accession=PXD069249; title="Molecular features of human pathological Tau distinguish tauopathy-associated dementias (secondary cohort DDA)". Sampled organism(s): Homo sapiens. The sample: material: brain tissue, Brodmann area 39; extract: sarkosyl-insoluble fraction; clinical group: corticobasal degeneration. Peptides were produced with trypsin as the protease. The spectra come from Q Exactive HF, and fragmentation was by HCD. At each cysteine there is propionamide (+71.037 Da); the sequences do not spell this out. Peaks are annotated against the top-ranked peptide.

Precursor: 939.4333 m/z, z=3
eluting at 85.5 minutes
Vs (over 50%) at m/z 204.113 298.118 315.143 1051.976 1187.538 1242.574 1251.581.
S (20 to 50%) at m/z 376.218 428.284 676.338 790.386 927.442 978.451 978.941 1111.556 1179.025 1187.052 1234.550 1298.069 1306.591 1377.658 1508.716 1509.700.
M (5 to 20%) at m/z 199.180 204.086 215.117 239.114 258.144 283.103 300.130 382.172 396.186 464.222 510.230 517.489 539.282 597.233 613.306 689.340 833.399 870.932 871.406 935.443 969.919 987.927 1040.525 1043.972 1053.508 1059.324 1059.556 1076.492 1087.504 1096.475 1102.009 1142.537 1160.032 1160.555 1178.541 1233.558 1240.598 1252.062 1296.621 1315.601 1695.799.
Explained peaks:
mz,ion
376.218,y3 +TQK
539.282,y4 +Y
676.338,y5 +H
790.386,y6 +N
927.442,y7 +H
464.222,y7²⁺
1040.525,y8 +L
1111.556,y9 +A
1240.598,y10 +E
1377.658,y11 +H
689.340,y11²⁺
1508.716,y12 +M
978.451,y16²⁺
1051.976,y17²⁺ +F
1187.052,y20²⁺ +GNV
1251.581,y21²⁺ +E
1315.601,y22²⁺ +Q
315.143,b2 +WQ
258.144,y2-NH3
969.919,y16-NH3²⁺
1178.541,y20-NH3²⁺
1242.574,y21-H2O²⁺
1306.591,y22-H2O²⁺
298.118,b2-NH3
597.233,b5-H2O
Possible peptides:
* WQEGNVFSCSVMHEALHNHYTQK, probability 85%
Bond coverage: 15 of 22 | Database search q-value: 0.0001 | Protein match: Immunoglobulin heavy constant gamma 4 (IGHG4, P01861) | Species: Homo sapiens | Order not fixed by the main ion series: G4-V6, S8-V11, T21-K23